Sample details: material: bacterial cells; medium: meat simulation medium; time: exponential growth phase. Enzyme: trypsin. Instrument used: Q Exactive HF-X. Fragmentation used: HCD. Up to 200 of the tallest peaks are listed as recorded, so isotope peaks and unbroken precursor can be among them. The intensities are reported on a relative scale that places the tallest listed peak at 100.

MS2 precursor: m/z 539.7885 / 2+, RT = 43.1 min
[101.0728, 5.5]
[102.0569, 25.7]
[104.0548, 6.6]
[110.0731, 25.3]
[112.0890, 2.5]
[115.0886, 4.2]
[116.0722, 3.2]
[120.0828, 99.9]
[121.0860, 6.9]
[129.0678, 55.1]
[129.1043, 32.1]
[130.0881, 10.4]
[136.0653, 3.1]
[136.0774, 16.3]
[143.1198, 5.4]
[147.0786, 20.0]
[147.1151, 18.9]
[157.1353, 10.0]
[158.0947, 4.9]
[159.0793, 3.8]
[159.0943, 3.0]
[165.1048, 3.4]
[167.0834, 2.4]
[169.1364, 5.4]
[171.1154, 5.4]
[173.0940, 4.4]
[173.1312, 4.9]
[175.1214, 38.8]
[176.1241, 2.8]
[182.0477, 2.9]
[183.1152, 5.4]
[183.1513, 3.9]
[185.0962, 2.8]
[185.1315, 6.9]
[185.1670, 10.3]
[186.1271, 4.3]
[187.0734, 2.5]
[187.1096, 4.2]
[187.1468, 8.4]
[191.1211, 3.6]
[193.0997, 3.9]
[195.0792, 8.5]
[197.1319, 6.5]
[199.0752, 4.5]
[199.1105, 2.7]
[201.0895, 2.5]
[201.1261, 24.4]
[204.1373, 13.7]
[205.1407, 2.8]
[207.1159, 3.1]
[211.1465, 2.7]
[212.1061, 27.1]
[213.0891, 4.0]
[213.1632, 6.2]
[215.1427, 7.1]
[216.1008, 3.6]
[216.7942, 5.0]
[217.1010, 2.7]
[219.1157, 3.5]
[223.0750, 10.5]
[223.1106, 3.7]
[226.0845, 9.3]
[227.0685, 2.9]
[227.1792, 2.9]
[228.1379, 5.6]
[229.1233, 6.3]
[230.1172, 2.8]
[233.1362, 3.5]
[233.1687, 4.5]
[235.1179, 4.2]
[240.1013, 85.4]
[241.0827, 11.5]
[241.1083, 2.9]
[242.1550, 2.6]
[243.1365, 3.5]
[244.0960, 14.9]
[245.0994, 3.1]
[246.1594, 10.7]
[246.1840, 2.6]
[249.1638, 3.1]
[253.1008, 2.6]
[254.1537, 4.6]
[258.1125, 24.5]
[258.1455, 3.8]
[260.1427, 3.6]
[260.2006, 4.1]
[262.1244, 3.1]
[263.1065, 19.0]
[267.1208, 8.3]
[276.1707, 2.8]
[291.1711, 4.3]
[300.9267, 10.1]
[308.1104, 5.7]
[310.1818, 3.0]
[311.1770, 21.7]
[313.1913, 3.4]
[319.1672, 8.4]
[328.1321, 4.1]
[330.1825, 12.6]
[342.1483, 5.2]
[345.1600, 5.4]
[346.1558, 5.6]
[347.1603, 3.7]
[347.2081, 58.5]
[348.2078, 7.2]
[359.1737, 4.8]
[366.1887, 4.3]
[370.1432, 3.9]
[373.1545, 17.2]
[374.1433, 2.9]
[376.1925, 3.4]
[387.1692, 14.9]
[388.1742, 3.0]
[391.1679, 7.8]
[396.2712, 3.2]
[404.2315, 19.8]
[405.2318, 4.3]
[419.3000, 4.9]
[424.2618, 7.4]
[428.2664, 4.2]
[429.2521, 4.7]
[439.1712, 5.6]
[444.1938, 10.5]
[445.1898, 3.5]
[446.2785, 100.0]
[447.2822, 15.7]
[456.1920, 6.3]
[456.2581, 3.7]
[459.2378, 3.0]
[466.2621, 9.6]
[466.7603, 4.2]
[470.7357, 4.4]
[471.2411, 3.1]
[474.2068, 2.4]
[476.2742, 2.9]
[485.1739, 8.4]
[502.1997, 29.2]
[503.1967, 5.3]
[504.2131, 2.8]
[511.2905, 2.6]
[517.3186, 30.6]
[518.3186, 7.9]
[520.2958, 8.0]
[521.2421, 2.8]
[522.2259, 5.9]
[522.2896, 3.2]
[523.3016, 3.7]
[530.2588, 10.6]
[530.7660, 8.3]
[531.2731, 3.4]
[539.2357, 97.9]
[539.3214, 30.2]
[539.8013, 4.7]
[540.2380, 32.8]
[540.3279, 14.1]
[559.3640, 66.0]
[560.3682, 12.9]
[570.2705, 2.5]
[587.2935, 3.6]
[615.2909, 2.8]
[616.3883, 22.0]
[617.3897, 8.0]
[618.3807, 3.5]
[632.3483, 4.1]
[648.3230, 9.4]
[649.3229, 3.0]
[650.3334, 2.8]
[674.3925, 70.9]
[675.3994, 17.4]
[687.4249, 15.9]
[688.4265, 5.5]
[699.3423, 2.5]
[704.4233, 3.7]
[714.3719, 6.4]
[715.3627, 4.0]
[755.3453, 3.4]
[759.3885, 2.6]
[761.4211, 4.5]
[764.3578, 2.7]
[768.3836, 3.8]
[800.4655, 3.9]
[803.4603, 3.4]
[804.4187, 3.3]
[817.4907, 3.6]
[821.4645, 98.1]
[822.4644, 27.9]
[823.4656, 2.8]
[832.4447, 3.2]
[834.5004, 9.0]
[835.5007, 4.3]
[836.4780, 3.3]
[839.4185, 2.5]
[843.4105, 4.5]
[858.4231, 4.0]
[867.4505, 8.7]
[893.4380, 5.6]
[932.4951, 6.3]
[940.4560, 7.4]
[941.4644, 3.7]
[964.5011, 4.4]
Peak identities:
mz,ion
175.12,y1 +R
246.16,y2 +A
347.21,y3 +T
446.28,y4 +V
559.36,y5 +I
674.39,y6 +D
821.46,y7 +F
258.11,b2 +EQ
158.09,y1-NH3
330.18,y3-NH3
428.27,y4-H2O
429.25,y4-NH3
932.50,y8-NH3
466.26,y8-H2O^2
240.10,b2-H2O
241.08,b2-NH3
387.17,b3-H2O
502.20,b4-H2O
615.29,b5-H2O
102.06,a1
230.12,a2
173.09,int TA
173.13,int VT-CO
183.12,int VT-H2O
185.17,int IV-CO
201.13,int VT
213.16,int IV
229.12,int DI
263.11,int FD
376.19,int FDI
101.07,Imm-Q
112.09,Imm-R-NH3
120.08,Imm-F
121.09,Imm-F M+1
176.12,y1 M+1
348.21,y3 M+1
388.17,b3-H2O M+1
447.28,y4 M+1
466.76,y8-H2O^2 M+1
560.37,y5 M+1
675.40,y6 M+1
822.46,y7 M+1
823.47,y7 M+2
Possible identities:
1. EQFDIVTAR - near certain, 99%
Modified residues: none | Elemental formula: C47H75N13O16 | Theoretical neutral mass: 1077.5455 Da | Mass error: +15.7 ppm | Share of listed intensity explained: 45% | Bond coverage: 7 of 8 | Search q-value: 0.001
Likely interfering peptide: ENFAVIGTAR [z=2] - b2 244.10, b3 391.17, y4 404.23, y5 517.32, y6 616.39, y7 687.42, y8 834.50